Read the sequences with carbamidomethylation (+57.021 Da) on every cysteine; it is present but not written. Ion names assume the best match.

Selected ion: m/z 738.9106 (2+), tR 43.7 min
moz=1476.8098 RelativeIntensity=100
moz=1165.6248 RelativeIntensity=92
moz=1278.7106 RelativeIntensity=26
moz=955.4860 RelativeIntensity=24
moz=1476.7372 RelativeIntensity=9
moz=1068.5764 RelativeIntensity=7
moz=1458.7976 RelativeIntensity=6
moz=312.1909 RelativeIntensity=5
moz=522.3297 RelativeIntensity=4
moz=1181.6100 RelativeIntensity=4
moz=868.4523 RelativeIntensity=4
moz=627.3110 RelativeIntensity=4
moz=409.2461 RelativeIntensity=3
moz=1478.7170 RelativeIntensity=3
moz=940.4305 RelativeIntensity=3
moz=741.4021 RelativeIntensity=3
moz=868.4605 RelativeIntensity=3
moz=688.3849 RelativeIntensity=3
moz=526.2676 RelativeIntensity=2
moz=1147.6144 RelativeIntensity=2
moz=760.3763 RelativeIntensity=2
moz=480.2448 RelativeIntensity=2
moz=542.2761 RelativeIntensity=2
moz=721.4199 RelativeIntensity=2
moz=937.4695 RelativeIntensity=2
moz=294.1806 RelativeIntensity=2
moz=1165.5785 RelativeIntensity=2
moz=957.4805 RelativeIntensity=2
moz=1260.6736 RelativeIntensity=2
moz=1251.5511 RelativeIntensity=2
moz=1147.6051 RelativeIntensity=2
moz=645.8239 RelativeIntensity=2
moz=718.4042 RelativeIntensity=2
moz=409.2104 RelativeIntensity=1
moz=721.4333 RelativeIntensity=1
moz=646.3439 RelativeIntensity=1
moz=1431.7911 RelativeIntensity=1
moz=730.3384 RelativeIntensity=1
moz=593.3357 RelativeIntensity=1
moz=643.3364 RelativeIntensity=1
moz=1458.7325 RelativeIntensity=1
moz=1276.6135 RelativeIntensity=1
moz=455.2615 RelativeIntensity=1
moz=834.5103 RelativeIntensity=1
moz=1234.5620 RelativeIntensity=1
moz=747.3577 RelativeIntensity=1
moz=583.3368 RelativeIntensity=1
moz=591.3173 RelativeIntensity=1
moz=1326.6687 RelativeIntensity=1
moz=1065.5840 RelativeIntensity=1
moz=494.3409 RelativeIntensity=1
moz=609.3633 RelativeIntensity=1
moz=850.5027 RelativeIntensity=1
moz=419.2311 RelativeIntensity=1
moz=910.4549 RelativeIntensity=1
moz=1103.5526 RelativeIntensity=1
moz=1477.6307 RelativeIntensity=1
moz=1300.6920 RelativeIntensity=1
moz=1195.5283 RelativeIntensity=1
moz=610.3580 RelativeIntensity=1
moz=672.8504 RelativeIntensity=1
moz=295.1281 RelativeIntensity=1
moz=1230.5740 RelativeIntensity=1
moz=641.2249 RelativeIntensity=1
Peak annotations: 526.2676 = y4; 627.3110 = y5; 868.4523 = y7; 955.4860 = y8; 1068.5764 = y9; 1165.6248 = y10; 1278.7106 = y11; 688.3849 = y12²⁺; 312.1909 = b3; 409.2461 = b4; 522.3297 = b5; 609.3633 = b6; 850.5027 = b8; 937.4695 = y8-H2O; 1147.6144 = y10-H2O; 294.1806 = b3-H2O; 1476.8098 = prec
What it could be:
- TPLPISQLTTYSR [99%]
PTMs: none | Calculated mass: 1475.7984 Da | Bond coverage: 8 of 12 | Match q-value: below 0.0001 | Source protein: DUF4861 domain-containing protein (D1632_05810, A0A3M7LB06) | Protein positions: 109-121 | Organism: Chryseobacterium nematophagum

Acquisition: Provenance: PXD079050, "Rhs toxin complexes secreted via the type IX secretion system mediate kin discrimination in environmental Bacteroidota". The sample originates from Chryseobacterium nematophagum. The digesting enzyme was trypsin. Measurements were performed with timsTOF HT as the instrument.